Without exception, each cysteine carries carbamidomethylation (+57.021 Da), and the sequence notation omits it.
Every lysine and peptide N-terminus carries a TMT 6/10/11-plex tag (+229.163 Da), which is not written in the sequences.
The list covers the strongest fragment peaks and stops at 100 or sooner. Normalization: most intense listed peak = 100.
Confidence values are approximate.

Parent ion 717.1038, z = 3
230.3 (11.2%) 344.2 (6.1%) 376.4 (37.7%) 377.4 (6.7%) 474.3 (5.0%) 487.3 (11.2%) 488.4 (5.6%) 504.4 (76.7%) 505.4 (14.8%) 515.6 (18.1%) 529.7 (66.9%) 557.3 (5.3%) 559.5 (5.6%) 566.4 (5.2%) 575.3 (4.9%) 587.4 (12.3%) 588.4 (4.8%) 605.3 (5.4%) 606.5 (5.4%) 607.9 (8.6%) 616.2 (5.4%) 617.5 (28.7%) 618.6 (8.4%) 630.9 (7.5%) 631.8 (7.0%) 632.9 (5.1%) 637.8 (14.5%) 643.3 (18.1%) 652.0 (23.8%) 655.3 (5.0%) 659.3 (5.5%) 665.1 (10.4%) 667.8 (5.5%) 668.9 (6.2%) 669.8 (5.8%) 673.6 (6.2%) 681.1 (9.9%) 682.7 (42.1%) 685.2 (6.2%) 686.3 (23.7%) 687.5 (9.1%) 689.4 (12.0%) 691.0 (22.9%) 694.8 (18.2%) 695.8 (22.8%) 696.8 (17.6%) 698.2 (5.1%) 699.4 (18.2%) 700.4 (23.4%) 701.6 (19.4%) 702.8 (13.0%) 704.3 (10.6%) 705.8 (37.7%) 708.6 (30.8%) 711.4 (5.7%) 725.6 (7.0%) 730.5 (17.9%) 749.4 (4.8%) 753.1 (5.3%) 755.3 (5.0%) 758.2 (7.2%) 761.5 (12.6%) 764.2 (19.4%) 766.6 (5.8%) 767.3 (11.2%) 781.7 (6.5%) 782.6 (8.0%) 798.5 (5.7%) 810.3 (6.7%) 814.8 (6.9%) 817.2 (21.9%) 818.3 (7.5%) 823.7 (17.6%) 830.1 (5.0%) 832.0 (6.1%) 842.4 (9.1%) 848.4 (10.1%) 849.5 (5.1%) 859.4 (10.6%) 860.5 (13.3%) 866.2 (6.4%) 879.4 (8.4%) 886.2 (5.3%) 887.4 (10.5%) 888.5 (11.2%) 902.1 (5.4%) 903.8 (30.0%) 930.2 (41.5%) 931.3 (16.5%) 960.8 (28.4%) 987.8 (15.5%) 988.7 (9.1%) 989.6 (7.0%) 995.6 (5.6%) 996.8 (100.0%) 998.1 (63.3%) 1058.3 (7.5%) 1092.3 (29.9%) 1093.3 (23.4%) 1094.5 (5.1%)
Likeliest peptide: NSGVLKPFSGSIQK (firm, 99%)
Molecular formula: C89[13C]12H168N21[15N]3O26
Share of listed intensity explained: 28%
Interpreted peaks:
344.2	b1
376.4	y1
377.4	y1 13C
487.3	y2-NH3
504.4	y2
505.4	y2 13C
529.7	b6++
587.4	b4
588.4	b4 13C
617.5	y3
618.6	y3 13C
694.8	b9++
700.4	b5
725.6	y9++
761.5	y5
767.3	b11++
823.7	b12++
848.4	y6
849.5	y6 13C
887.4	b13++
903.8	y13++
995.6	y7

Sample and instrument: The sample comes from Homo sapiens. Sample details: run type: fraction series; material: hiPSC-derived pancreatic endocrine cells and adult pancreatic islets (mixed in TMT pool); extract: basic pH reversed-phase peptide fraction. For digestion, trypsin was used. Note that the data were acquired on Orbitrap Fusion with CID fragmentation. The fragment scans are low resolution (about ±0.5 m/z).